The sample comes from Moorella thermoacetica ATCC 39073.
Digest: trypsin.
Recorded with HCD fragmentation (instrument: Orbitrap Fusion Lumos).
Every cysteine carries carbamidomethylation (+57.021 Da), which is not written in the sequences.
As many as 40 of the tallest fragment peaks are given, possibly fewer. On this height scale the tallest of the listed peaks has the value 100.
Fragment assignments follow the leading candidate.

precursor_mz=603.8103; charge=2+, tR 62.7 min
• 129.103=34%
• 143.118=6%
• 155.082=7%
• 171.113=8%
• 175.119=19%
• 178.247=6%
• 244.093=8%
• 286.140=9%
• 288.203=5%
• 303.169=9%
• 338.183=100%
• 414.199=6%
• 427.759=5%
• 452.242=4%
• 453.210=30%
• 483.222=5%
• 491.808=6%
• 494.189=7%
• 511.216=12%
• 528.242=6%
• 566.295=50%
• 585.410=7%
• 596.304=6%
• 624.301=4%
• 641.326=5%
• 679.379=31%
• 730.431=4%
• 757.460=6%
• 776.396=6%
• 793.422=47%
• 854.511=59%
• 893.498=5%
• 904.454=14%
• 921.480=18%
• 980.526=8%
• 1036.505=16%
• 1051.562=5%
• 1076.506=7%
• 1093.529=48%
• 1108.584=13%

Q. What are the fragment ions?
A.
y1 175.119
y2 338.183
y3 453.210
y4 566.295
y5 679.379
y6 793.422
y7 921.480
y8 1036.505
y9 1093.529
b2 171.113
b3 286.140
b4 414.199
b5 528.242
b6 641.326
y6-NH3 776.396
y7-NH3 904.454
y7-H2O^2+ 452.242
y9-NH3 1076.506
b5-NH3 511.216
b6-NH3 624.301
a2 143.118
int(DQ) 244.093

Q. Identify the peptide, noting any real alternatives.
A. LGDQNLLDYR, 0.99